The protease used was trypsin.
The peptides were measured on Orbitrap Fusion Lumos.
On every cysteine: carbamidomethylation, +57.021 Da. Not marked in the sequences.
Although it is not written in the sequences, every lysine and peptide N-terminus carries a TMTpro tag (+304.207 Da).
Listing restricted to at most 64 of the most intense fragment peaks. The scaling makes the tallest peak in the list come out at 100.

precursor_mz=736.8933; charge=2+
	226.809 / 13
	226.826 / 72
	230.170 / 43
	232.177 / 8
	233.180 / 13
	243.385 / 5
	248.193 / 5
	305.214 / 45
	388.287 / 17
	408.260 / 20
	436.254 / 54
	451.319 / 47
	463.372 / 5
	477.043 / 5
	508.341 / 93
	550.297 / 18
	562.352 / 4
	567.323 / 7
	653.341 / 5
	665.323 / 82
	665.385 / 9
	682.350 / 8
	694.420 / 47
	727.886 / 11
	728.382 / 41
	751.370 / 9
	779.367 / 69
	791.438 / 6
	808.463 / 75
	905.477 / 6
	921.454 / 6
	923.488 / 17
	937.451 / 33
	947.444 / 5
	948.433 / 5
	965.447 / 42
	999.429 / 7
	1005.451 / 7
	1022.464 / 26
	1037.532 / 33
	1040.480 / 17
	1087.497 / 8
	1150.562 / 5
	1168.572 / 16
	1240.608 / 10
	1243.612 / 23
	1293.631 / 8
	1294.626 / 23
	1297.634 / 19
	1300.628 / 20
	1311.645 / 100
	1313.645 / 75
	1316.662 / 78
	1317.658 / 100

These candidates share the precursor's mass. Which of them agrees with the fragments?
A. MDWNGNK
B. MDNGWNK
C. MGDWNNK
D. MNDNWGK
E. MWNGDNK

The answer is D, MNDNWGK. Ion matches (b and y): 4 for A, 6 for B, 4 for C, 12 for D and 4 for E.

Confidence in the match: secure, 99%
Fragment matches: cleaved tag 305.214, a(1) 408.260, b(1) 436.254, y(1) 451.319, y(2) 508.341, b(2) 550.297, b(3) 665.323, y(3) 694.420, precursor-18^2 727.886, precursor-17^2 728.382, a(4) 751.370, b(4) 779.367, y(4)-17 791.438, y(4) 808.463, y(5)-18 905.477, y(5) 923.488, a(5) 937.451, b(5)-18 947.444, b(5) 965.447, b(6) 1022.464, y(6) 1037.532